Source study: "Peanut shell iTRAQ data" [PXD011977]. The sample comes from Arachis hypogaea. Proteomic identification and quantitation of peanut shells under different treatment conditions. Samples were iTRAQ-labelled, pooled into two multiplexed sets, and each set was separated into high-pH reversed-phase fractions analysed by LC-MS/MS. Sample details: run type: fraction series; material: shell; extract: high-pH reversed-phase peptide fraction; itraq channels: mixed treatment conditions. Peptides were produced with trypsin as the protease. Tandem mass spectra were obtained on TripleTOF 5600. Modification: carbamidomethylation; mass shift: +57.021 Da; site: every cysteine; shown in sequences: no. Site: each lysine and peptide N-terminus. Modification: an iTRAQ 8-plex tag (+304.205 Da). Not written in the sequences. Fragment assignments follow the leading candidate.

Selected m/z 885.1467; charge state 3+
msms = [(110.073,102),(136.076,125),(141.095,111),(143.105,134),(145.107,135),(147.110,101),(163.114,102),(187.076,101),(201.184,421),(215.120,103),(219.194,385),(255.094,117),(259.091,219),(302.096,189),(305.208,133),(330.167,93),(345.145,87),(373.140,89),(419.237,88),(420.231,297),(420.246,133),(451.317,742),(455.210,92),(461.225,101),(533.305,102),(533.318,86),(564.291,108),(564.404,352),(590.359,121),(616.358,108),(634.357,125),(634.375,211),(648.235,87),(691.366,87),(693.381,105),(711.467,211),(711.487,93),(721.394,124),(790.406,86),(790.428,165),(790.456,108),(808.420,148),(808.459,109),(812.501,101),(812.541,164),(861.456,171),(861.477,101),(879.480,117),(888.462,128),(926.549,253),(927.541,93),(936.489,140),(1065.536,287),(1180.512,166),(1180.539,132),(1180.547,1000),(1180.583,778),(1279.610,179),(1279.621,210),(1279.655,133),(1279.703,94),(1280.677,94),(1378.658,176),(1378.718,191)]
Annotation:
int GED: 302.096
whole tag: 305.208
b1: 420.246
y1: 451.317
b2: 533.318
y2: 564.404
b3-H2O: 616.358
b3: 634.375
y3: 711.467
b4: 721.394
b5-H2O: 790.428
b5: 808.420
y4: 812.501
b6-H2O: 861.456
b6: 879.480
y5: 926.549
b7: 936.489
b8: 1065.536
b9: 1180.547
b10: 1279.621
b11: 1378.718
Potential peptides:
1. DLTSSAGEDVVFAMNTFIK (prob. 0.99)
Calculated mass: 2652.3930 Da
Matched intensity: 44%
Bonds covered: 16 of 18
Neutral mass: 2652.418 Da